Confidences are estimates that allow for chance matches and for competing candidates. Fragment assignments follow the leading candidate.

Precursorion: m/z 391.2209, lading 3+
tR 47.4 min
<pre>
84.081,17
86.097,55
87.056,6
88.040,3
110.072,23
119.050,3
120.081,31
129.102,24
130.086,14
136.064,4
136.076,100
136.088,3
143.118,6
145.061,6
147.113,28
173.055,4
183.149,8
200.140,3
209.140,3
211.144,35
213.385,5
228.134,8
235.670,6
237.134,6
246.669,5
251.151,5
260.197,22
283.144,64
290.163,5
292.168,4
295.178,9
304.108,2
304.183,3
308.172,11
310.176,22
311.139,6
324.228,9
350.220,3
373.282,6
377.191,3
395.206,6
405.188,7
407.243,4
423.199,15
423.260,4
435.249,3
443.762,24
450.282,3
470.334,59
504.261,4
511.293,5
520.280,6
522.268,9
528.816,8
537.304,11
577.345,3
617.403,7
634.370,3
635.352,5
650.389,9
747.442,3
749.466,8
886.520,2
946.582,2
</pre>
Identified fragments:
136.076 → Y immonium
86.097 → L/I immonium
147.113 → y1
129.102 → y1-H2O
443.762 → y7^2+
110.072 → H immonium
310.176 → y2
84.081 → K-NH3 immonium
423.199 → b4
130.086 → y1-NH3
537.304 → y4
308.172 → int GIH
650.389 → y5
522.268 → b5
749.466 → y6
528.816 → y9^2+
228.134 → int IN
405.188 → b4-H2O
520.280 → y4-NH3
237.134 → int HV
87.056 → N immonium
145.061 → a2
395.206 → a4
635.352 → b6
251.151 → int IH
407.243 → int GIHV
173.055 → b2
292.168 → y2-H2O
504.261 → b5-H2O
423.260 → y3
88.040 → a1
209.140 → int HV-CO
435.249 → y7-NH3^2+
350.220 → int IHV
200.140 → int IN-CO
886.520 → y7
Match: N[+0.9840]GIHVINLYK (99%)
PTMs: deamidation on N1
Monoisotopic mass: 1170.6397 Da
Intensity explained: 60%
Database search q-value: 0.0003
Precursor neutral mass: 1170.641 Da
Residues the ladder does not order: none

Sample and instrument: Source organism: Maribacter sp. MAR_2009_72. Conditions of this sample: strain: MAR_2009_72 (DSM 29384); material: cells; medium: HaHa_100V with 0.3 g/L casamino acids; treatment: galactose; dose: 2 g/L; time: harvest at OD600 0.25. Digestion protease: trypsin. The fragmentation method was HCD, and the measurements were made on Q Exactive HF.